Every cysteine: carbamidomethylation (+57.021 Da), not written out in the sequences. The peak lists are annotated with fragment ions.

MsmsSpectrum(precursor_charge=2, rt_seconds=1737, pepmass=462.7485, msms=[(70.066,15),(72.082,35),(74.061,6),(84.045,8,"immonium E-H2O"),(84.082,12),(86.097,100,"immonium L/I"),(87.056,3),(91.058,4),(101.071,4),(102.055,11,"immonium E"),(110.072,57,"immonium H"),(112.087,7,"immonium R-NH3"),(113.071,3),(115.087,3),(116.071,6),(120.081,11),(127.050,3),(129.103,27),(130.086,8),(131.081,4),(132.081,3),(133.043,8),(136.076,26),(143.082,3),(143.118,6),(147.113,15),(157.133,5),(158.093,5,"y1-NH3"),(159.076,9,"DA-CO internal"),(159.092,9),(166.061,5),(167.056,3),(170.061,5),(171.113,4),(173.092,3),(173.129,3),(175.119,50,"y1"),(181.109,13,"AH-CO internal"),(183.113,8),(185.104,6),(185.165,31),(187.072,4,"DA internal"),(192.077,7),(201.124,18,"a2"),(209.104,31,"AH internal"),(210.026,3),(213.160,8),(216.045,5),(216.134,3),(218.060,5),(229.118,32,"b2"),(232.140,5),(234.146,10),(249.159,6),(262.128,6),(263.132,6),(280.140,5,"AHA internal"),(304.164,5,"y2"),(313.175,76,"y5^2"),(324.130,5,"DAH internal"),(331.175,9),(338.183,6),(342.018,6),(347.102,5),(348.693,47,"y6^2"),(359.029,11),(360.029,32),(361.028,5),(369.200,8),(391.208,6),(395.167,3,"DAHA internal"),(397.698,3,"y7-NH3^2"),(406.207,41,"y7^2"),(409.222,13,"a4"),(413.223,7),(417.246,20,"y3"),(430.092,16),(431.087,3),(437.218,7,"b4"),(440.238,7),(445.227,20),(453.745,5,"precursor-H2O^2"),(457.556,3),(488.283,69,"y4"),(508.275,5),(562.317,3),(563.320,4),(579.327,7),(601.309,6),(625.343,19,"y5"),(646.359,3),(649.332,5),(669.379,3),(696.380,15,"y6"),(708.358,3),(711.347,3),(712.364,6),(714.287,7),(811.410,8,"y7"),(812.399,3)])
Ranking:
1) LDAHALER (confident)
PTMs: none
Elemental formula: C39H65N13O13
Calculated monoisotopic mass: 923.4825 Da
Backbone bonds with an ion: 7 of 7
Source protein: Uncharacterized protein (Esi_0174_0005, D8LGL1)
Protein's organism: Ectocarpus siliculosus
Neutral mass: 923.482 Da

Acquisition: Source species: Ectocarpus siliculosus. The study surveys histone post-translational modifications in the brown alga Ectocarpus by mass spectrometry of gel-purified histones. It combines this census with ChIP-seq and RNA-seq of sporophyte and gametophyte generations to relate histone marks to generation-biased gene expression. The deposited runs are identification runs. Proteolysis was carried out with trypsin. Spectra were recorded on Q Exactive HF-X using HCD fragmentation.